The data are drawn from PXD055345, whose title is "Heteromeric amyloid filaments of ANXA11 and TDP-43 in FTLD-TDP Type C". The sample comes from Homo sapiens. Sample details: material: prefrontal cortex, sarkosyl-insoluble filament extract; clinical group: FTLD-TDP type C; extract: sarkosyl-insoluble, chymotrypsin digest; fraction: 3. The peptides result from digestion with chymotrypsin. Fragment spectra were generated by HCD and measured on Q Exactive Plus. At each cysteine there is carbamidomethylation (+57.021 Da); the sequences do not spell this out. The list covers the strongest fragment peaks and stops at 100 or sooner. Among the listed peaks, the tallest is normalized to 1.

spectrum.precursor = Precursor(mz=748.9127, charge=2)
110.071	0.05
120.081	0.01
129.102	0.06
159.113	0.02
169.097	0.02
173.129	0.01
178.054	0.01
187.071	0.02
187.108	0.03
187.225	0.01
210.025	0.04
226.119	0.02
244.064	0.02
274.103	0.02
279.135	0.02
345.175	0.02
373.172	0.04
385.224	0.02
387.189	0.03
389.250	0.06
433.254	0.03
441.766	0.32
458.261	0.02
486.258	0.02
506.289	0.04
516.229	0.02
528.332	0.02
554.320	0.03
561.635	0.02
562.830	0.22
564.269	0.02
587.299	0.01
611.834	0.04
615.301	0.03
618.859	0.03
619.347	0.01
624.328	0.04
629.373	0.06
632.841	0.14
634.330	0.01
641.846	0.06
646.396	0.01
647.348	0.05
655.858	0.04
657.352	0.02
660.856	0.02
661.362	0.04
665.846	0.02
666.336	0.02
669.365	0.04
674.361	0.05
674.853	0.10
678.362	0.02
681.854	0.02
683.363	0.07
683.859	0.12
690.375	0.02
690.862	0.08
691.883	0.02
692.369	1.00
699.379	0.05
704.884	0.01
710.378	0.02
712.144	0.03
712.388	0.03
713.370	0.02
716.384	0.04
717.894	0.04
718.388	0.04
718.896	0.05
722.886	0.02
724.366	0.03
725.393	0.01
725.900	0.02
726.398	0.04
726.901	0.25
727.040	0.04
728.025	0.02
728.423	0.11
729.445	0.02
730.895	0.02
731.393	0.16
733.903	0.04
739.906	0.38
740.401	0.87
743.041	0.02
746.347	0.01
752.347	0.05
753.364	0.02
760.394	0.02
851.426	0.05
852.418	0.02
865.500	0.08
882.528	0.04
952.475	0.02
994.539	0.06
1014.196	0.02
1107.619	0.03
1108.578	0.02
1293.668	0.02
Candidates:
- VSGELEHVTRRTL (prob. 0.99)
Molecular formula: C63H109N21O21 | Intensity explained: 52% | Cleavages seen: 10 of 12 | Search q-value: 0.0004 | Source protein: ATP-dependent 6-phosphofructokinase, liver type (PFKL, P17858) | Measured neutral mass: 1495.811 Da
Peak assignments:
| m/z | ion |
|---|---|
| 389.250 | y3 |
| 646.396 | y5 |
| 882.528 | y7 |
| 441.766 | y7++ |
| 506.289 | y8++ |
| 562.830 | y9++ |
| 655.858 | y11++ |
| 699.379 | y12++ |
| 187.108 | b2 |
| 373.172 | b4 |
| 486.258 | b5 |
| 615.301 | b6 |
| 851.426 | b8 |
| 952.475 | b9 |
| 1108.578 | b10 |
| 632.841 | b11++ |
| 683.363 | b12++ |
| 629.373 | y5-NH3 |
| 865.500 | y7-NH3 |
| 433.254 | y7-NH3++ |
| 994.539 | y8-NH3 |
| 1107.619 | y9-NH3 |
| 554.320 | y9-NH3++ |
| 647.348 | y11-NH3++ |
| 690.375 | y12-H2O++ |
| 690.862 | y12-NH3++ |
| 169.097 | b2-H2O |
| 226.119 | b3-H2O |
| 624.328 | b11-NH3++ |
| 674.361 | b12-H2O++ |
| 674.853 | b12-NH3++ |
| 159.113 | a2 |
| 345.175 | a4 |
| 458.261 | a5 |
| 739.906 | parent-H2O++ |
| 740.401 | parent-NH3++ |
| 187.071 | int GE |
| 274.103 | int SGE |
| 387.189 | int SGEL |
| 110.071 | H immonium |